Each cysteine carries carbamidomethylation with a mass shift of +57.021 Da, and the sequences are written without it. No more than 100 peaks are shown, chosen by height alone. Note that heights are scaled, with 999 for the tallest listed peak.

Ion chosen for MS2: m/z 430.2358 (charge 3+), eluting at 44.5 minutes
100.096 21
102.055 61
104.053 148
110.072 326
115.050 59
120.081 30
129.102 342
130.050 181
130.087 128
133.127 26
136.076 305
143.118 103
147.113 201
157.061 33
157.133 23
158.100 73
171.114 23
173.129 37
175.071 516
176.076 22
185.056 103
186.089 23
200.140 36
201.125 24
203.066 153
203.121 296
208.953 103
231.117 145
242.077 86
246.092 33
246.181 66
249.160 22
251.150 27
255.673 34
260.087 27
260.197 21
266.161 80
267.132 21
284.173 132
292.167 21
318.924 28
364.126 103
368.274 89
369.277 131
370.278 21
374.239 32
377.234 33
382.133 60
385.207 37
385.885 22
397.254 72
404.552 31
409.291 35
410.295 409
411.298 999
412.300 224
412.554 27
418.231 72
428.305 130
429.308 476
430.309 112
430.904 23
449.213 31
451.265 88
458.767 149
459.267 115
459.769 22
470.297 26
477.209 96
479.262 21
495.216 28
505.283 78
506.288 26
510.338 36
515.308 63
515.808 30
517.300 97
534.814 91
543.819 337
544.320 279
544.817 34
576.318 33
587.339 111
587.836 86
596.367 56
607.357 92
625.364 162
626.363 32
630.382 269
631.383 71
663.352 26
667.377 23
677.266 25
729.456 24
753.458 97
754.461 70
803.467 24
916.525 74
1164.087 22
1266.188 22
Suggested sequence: DSGLYKDLLHK
Reliability: 99%
Next best: none found
Calculated monoisotopic mass: 1287.6823 Da
Error: +2.5 ppm
Bonds covered: 10 of 10
From protein: Sodium-dependent phosphate transporter 2 (SLC20A2, Q08357)
Protein positions: 350-360
Species: Homo sapiens
Measured neutral mass: 1287.686 Da
Order taken from the database: none
Peak assignments:
110.072 imm H
129.102 y1-H2O
130.087 y1-NH3
136.076 imm Y
147.113 y1
175.071 a2
176.076 a2 iso1
185.056 b2-H2O
203.066 b2
242.077 b3-H2O
255.673 y4 2+
260.087 b3
266.161 y2-H2O
284.173 y2
377.234 y6 2+
397.254 y3
458.767 y7 2+
459.267 y7 2+ iso1
459.769 y7 2+ iso2
470.297 KDLL internal
479.262 DLLH internal
510.338 y4
515.308 y8 2+
515.808 y8 2+ iso1
534.814 y9-H2O 2+
543.819 y9 2+
544.320 y9 2+ iso1
544.817 y9 2+ iso2
587.339 y10 2+
587.836 y10 2+ iso1
607.357 y5-H2O
625.364 y5
626.363 y5 iso1
753.458 y6
754.461 y6 iso1
916.525 y7

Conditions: The sample material stems from Homo sapiens. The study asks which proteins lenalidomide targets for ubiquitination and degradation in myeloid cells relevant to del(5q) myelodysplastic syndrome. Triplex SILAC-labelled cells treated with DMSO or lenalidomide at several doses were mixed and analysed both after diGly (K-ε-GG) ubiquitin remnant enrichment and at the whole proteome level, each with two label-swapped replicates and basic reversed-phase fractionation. Sample details: extract: whole proteome; method: triplex SILAC (light/medium/heavy), basic reversed-phase fractionation, Q Exactive; silac mix: light DMSO, medium lenalidomide 1 uM, heavy lenalidomide 10 uM; fraction: 02. Proteins were proteolysed with trypsin. Fragmentation type: HCD.